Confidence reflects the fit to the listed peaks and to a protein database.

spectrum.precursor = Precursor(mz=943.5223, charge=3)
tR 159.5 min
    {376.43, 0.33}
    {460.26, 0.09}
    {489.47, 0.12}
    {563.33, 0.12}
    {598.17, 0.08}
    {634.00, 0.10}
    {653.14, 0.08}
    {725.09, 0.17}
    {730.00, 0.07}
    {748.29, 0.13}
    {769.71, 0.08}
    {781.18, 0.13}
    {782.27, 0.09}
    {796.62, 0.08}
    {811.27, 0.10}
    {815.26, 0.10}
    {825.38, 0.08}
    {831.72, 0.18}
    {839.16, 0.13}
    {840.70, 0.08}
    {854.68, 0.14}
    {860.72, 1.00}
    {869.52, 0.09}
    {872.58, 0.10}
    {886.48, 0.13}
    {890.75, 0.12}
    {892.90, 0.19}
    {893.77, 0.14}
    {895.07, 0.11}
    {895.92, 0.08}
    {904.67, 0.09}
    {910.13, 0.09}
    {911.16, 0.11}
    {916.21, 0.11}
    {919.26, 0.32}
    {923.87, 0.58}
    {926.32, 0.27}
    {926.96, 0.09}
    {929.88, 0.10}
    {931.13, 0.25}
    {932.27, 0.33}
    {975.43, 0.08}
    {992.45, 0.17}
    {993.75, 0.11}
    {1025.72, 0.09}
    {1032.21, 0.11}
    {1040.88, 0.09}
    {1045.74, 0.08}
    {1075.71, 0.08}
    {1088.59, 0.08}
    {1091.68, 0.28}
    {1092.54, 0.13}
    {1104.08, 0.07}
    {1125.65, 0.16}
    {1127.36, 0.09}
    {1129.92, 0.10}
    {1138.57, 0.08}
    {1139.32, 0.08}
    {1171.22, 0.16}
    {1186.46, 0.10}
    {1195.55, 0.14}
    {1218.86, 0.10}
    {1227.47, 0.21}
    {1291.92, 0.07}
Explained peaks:
- y1 +K[+229.1629], 376.43
- y2 +L, 489.47
- y4 +C[+57.0215]V, 748.29
- y6 +DE, 992.45
- y7 +V, 1091.68
- y9 +TV, 1291.92
- y19(2+), 1104.08
- b11, 1195.55
- b12(2+) +A, 634.00
- b15(2+) +SLA, 769.71
- b17(2+) +TV, 869.52
- b18(2+) +V, 919.26
- y6-NH3, 975.43
- b14-H2O(2+), 725.09
- b17-H2O(2+), 860.72
- b20-H2O(2+), 1032.21
- a7, 825.38
- b23(2+) or y22-H2O(2+), 1227.47
- y7 iso1, 1092.54
Candidates:
#1 [+229.1629]-GAPAPQ[+0.9840]TGTLAASLATVVDEC[+57.0215]VLK[+229.1629] 0.75
#2 another sequence or form 0.25
Observed mass: 2827.545 Da

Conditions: Species: Paratrimastix pyriformis. Sample conditions: material: cells; tmt channels: differential centrifugation subcellular fractions (LOPIT). The peptides come from proteins digested with trypsin. Instrument and fragmentation method: Orbitrap Fusion, CID. Fragment m/z values are accurate only to about 0.5.